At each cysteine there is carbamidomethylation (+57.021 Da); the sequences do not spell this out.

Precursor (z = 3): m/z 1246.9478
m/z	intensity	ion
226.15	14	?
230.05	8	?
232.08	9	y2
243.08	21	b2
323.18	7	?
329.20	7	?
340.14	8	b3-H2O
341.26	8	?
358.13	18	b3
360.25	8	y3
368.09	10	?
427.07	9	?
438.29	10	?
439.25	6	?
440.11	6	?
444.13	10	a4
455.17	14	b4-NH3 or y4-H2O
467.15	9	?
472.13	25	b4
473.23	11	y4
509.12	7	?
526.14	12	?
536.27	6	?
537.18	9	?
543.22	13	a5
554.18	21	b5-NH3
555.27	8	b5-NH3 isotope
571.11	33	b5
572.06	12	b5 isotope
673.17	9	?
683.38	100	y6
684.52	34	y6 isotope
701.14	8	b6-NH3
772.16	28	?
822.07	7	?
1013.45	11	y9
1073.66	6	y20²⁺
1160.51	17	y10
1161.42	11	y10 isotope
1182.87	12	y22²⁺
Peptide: NQDNVFAETEQVAFHPGNVVPGIDFTNDPLLQGR (90%)
Mods: none; Calculated monoisotopic mass: 3737.8074 Da; Precursor mass error: +3.8 ppm; Matched intensity: 71%; Cleavages seen: 12 of 33; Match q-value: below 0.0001; Protein match: Catalase-2 (katE, P42234); Protein positions: 328-361; Taxon: Bacillus subtilis; Residues the ladder does not order: N1-Q2, F6-V12, A13-F14, H15-D24, T26-D28, P29-L30, G33-R34

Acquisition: Sampled organism(s): Bacillus subtilis subsp. subtilis NCIB 3610 = ATCC 6051 = DSM 10. Sample details: strain: NCIB 3610; material: pellicle biofilm cells; time: 32 h. Digestion of the proteins employed trypsin. For these spectra the fragmentation method was HCD. Fragment masses are of low resolution, good to about 0.5 m/z.